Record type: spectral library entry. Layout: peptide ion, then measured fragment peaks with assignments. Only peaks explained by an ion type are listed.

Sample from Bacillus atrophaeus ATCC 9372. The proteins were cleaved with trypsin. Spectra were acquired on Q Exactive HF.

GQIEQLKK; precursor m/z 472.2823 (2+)
  84.04 46 "imm. E-H2O"
  84.08 142 "imm. K-NH3"
  86.10 210 "imm. L/I"
  101.07 45 "imm. Q"
  102.06 35 "imm. E"
  129.10 309 "y1-H2O"
  130.09 123 "y1-NH3"
  147.11 249 "y1"
  158.09 82 "a2"
  169.06 420 "b2-NH3"
  186.09 999 "b2"
  275.21 164 "y2"
  299.17 80 "b3"
  371.19 194 "internal-QIE"
  379.74 65 "y6++"
  388.30 56 "y3"
  434.77 60 "y7-H2O++"
  435.26 242 "y7-NH3++"
  463.77 45 "precursor-NH3++"
  484.27 33 "internal-IEQL"
  498.34 40 "y4-H2O"
  499.32 49 "y4-NH3"
  516.35 105 "y4"
  627.38 55 "y5-H2O"
  645.39 321 "y5"
  758.47 401 "y6"
Estimated confidence: almost certain, 99%

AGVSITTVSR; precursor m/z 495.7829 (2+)
  72.08 999 "imm. V"
  74.06 143 "imm. T"
  86.10 256 "imm. L/I"
  101.07 43 "a2"
  111.06 39 "b2-H2O"
  129.07 49 "b2"
  175.12 117 "y1"
  187.11 106 "internal-VS"
  228.13 53 "b3"
  262.15 50 "y2"
  297.16 132 "b4-H2O"
  315.16 54 "b4"
  462.26 105 "y4"
  563.31 739 "y5"
  676.39 180 "y6"
  763.43 532 "y7"
Estimated confidence: almost certain, 99%

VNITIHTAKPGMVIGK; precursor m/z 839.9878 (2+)
  129.10 140 "y1-H2O"
  204.13 417 "y2"
  214.12 841 "b2"
  215.14 155 "internal-IT"
  286.12 129 "internal-PGM"
  317.22 585 "y3"
  327.20 220 "b3"
  385.19 323 "internal-PGMV"
  410.24 546 "b4-H2O"
  428.25 427 "b4"
  498.27 144 "internal-PGMVI"
  523.32 262 "b5-H2O"
  560.81 220 "y11-H2O++"
  569.82 213 "y11++"
  667.88 171 "y13-H2O++"
  676.89 263 "y13++"
  678.39 236 "b6"
  701.40 976 "y7"
  724.91 130 "y14-NH3++"
  733.43 176 "y14++"
  761.42 139 "b7-H2O"
  779.44 227 "b7"
  829.49 238 "y8"
  830.97 232 "precursor-H2O++"
  831.47 401 "precursor-NH3++"
  832.46 134 "b8-H2O"
  900.53 358 "y9"
  978.58 272 "b9"
  1001.57 470 "y10"
  1120.62 228 "y11-H2O"
  1138.64 999 "y11"
  1251.71 207 "y12"
  1352.76 197 "y13"
  1362.76 116 "b13"
Estimated confidence: almost certain, 99%

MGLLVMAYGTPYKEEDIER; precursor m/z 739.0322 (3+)
  171.11 72 "internal-GL"
  175.09 55 "internal-MA-CO"
  175.12 226 "y1"
  185.16 93 "internal-LV-CO"
  189.07 509 "b2"
  199.18 113 "internal-LL-CO"
  203.08 51 "internal-MA"
  203.12 105 "internal-VM-CO"
  213.16 84 "internal-LV"
  227.18 108 "internal-LL"
  231.12 102 "internal-VM"
  274.16 64 "a3"
  284.20 176 "internal-GLL"
  292.13 49 "internal-AYG"
  302.15 999 "b3"
  383.26 92 "internal-GLLV"
  387.24 188 "a4"
  389.22 53 "internal-PYK"
  415.24 263 "b4"
  417.24 263 "y3"
  589.79 314 "y9++"
  631.30 77 "y10-H2O++"
  640.31 111 "y10++"
  659.81 171 "y11-H2O++"
  661.31 89 "y5"
  668.81 113 "y11++"
  741.36 77 "y12-H2O++"
  750.35 332 "y12++"
  776.86 118 "y13-H2O++"
  785.87 246 "y13++"
  790.35 260 "y6"
  842.38 131 "y14-H2O++"
  851.39 758 "y14++"
  879.43 66 "b8"
  891.91 92 "y15-H2O++"
  892.42 111 "y15-NH3++"
  900.93 514 "y15++"
  918.45 122 "y7"
  957.46 194 "y16++"
  1014.00 68 "y17++"
  1033.52 89 "y18-H2O++"
  1081.50 94 "y8"
  1178.56 957 "y9"
  1279.59 91 "y10"
  1336.65 314 "y11"
  1499.68 177 "y12"
  1570.73 120 "y13"
Estimated confidence: almost certain, 99%

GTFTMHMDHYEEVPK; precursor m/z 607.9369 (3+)
  129.10 232 "y1-H2O"
  130.09 83 "y1-NH3"
  131.08 220 "a2"
  136.08 109 "imm. Y"
  141.07 35 "b2-H2O"
  147.11 132 "y1"
  159.08 146 "b2"
  221.13 144 "internal-TF-CO"
  226.15 233 "y2-H2O"
  244.17 999 "y2"
  249.12 74 "internal-TF"
  265.12 28 "internal-YE-CO"
  269.10 100 "internal-MH"
  288.13 101 "b3-H2O"
  293.11 47 "internal-YE"
  343.23 87 "y3"
  370.16 56 "internal-TMH"
  389.18 35 "b4-H2O"
  407.19 40 "b4"
  422.16 31 "internal-YEE"
  451.23 35 "y7++"
  472.28 37 "y4"
  520.22 32 "b5-H2O"
  529.71 50 "b9++"
  555.25 63 "y13+++"
  574.26 29 "y9++"
  601.32 86 "y5"
  642.79 243 "y10++"
  666.76 41 "b11-H2O++"
  675.76 76 "b11++"
  708.31 172 "y11++"
  731.29 65 "b12-H2O++"
  740.29 151 "b12++"
  749.83 25 "y12-H2O++"
  750.33 31 "y12-H2O++ M+1"
  758.83 231 "y12++"
  764.38 73 "y6"
  780.82 27 "b13-H2O++"
  823.35 57 "y13-H2O++"
  832.36 137 "y13++"
  901.44 34 "y7"
  921.35 47 "b8"
  1016.46 74 "y8"
  1147.50 108 "y9"
Estimated confidence: almost certain, 99%

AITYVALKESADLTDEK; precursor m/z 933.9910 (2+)
  147.11 327 "y1"
  157.13 346 "a2"
  185.13 349 "b2"
  258.14 454 "y2-H2O"
  265.12 314 "internal-TY"
  286.17 340 "b3"
  431.23 466 "b4-H2O"
  605.31 433 "y5"
  841.94 415 "y15++"
  989.44 385 "y9-H2O"
  1007.44 746 "y9"
  1135.53 758 "y10"
  1248.61 334 "y11"
  1319.65 999 "y12"
Estimated confidence: almost certain, 99%